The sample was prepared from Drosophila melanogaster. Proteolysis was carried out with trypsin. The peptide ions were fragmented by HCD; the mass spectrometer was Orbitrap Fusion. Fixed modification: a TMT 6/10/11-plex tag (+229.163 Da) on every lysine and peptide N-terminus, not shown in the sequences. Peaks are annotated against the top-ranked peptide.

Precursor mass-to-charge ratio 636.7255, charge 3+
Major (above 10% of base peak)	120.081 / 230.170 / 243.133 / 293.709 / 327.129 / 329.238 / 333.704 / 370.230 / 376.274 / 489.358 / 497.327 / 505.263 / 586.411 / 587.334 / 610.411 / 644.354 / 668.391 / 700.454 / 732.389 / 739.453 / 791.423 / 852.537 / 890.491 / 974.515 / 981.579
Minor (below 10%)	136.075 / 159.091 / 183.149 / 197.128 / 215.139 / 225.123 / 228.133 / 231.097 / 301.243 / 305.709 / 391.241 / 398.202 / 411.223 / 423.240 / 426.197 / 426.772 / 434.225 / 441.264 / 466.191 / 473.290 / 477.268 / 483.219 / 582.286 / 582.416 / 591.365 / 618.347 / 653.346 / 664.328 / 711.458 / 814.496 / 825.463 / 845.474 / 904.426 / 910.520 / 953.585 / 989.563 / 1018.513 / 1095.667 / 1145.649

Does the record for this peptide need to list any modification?
No, nothing to report.

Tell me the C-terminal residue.
It is lysine (K).

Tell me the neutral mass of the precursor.
1907.155 Da, which is the difference m/z − 1.00728 multiplied by 3.

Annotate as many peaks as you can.
y1 376.274
y2 489.358
y3 586.411
y3++ 293.709
y4 700.454
y5 814.496
b1 329.238
b3 497.327
b4 610.411
b5 739.453
b6 852.537
b7 981.579
a1 301.243
a4 582.416
a5 711.458
a7 953.585
LE-CO internal 215.139
LE-H2O internal 225.123
LN internal 228.133
LE internal 243.133
PALE internal 411.223
PALELE internal 653.346
cleaved tag 230.170

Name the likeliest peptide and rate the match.
VPALELELNNPIK
Est. probability: 99%

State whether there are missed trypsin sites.
No, none.

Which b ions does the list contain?
b1, b3, b4, b5, b6 and b7.